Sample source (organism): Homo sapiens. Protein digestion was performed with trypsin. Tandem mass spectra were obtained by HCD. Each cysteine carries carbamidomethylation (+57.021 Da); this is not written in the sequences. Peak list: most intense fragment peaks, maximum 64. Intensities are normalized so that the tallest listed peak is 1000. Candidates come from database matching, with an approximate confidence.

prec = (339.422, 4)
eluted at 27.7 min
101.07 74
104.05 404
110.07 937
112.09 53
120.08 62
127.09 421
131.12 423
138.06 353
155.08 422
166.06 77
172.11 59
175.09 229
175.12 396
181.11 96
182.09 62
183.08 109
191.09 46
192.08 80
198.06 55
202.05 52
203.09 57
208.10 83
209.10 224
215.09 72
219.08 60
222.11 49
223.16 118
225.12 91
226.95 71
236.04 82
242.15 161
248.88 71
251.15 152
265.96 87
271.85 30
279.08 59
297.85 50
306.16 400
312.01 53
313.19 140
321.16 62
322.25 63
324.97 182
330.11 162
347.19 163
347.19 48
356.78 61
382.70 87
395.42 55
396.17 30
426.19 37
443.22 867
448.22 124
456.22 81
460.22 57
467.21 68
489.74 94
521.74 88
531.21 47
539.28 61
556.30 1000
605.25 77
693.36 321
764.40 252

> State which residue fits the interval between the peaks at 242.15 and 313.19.
Taking the difference yields 71.04, in agreement with alanine (A), residue mass 71.04.

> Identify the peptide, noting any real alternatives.
LQAM(ox)MAHLHMR (confidence 85%); or LQAMM(ox)AHLHMR (confidence 10%)
The site of the modification is ambiguous.

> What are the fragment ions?
101.07 = imm. Q, 104.05 = imm. M, 110.07 = imm. H, 112.09 = imm. R-NH3, 175.09 = MA-CO internal, 175.12 = y1, 181.11 = AH-CO internal, 191.09 = AM(ox)-CO internal, 203.09 = MA internal, 209.10 = AH internal, 219.08 = AM(ox) internal, 222.11 = y3++, 223.16 = HL-CO internal, 225.12 = b2-NH3, 242.15 = b2, 251.15 = HL internal, 279.08 = M(ox)M internal, 306.16 = y2, 313.19 = b3, 347.19 = y5++, 382.70 = y6++, 426.19 = y3-NH3, 443.22 = y3, 448.22 = y7++, 460.22 = b4, 489.74 = y8-CH4SO++, 521.74 = y8++, 539.28 = y4-NH3, 556.30 = y4, 693.36 = y5, 764.40 = y6

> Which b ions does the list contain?
b2, b3 and b4.

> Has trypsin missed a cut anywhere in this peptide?
No, none.